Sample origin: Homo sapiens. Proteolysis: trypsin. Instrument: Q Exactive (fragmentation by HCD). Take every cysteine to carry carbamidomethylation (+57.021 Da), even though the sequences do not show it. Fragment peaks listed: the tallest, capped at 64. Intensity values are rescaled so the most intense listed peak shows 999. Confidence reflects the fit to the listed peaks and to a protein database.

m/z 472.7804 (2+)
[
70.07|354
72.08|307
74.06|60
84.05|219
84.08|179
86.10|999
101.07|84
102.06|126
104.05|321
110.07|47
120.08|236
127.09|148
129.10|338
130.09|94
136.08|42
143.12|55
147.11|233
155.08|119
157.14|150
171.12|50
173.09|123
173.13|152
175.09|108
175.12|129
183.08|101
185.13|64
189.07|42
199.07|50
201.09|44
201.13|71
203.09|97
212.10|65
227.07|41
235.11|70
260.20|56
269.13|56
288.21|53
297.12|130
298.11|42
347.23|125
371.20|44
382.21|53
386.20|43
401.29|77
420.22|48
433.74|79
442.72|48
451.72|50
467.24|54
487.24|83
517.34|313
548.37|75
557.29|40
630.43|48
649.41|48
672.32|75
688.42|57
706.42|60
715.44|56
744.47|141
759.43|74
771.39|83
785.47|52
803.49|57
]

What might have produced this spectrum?
1. EAGGLGISIK (very high, 99%)

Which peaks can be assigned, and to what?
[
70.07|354 ?
72.08|307 ?
74.06|60 ?
84.05|219 E-H2O immonium
84.08|179 K-NH3 immonium
86.10|999 L/I immonium
101.07|84 ?
102.06|126 a1
104.05|321 ?
110.07|47 ?
120.08|236 ?
127.09|148 ?
129.10|338 y1-H2O
130.09|94 y1-NH3
136.08|42 ?
143.12|55 ?
147.11|233 y1
155.08|119 ?
157.14|150 ?
171.12|50 ?
173.09|123 a2
173.13|152 ?
175.09|108 ?
175.12|129 ?
183.08|101 b2-H2O
185.13|64 ?
189.07|42 ?
199.07|50 ?
201.09|44 b2
201.13|71 ?
203.09|97 ?
212.10|65 ?
227.07|41 ?
235.11|70 ?
260.20|56 y2
269.13|56 ?
288.21|53 ?
297.12|130 b4-H2O
298.11|42 ?
347.23|125 y3
371.20|44 ?
382.21|53 ?
386.20|43 ?
401.29|77 ?
420.22|48 ?
433.74|79 ?
442.72|48 ?
451.72|50 ?
467.24|54 ?
487.24|83 ?
517.34|313 y5
548.37|75 ?
557.29|40 ?
630.43|48 y6
649.41|48 ?
672.32|75 ?
688.42|57 ?
706.42|60 ?
715.44|56 ?
744.47|141 y8
759.43|74 ?
771.39|83 ?
785.47|52 ?
803.49|57 ?
]

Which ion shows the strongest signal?
The ion observed at m/z 86.10 is L/I immonium. It represents the immonium ion of leucine or isoleucine.

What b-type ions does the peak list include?
b2.

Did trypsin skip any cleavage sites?
Count: 0.

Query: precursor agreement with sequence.
Computed m/z 472.7742, giving +13.1 ppm error.